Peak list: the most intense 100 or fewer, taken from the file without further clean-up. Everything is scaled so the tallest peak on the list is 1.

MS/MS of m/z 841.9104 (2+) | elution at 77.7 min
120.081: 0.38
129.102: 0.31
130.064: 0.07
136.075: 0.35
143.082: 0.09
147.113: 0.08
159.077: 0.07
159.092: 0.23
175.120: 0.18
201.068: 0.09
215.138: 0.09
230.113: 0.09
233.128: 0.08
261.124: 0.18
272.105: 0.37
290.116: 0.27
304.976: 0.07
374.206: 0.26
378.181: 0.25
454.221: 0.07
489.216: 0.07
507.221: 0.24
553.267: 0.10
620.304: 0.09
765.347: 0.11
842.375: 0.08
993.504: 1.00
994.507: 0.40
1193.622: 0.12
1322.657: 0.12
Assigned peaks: 147.113 y1 | 378.181 y3 | 507.221 y4 | 620.304 y5 | 993.504 y8 | 1193.622 y10 | 1322.657 y11 | 290.116 b3 | 129.102 y1-18 | 489.216 y4-18 | 201.068 b2-18 | 272.105 b3-18 | 143.082 internal AA | 159.077 internal SA | 230.113 internal SAA | 233.128 internal PY-28 | 261.124 internal PY | 374.206 internal LPY | 136.075 Imm-Y | 994.507 y8 13C
ID: MSAAESLPYLIEC[+57.0215]AK [confident, 99%]
Mods: carbamidomethylation on C13; Calculated mass: 1681.8055 Da; Cleavages seen: 8 of 14; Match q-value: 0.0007; From protein: Uncharacterized protein (DPMN_136705, A0A9D4G6D8); Residues: 1-15; Neutral mass: 1681.806 Da

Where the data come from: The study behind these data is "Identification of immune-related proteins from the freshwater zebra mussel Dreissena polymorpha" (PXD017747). Origin (species): Dreissena polymorpha. Digested with trypsin. What were the spectra measured on? Q Exactive HF.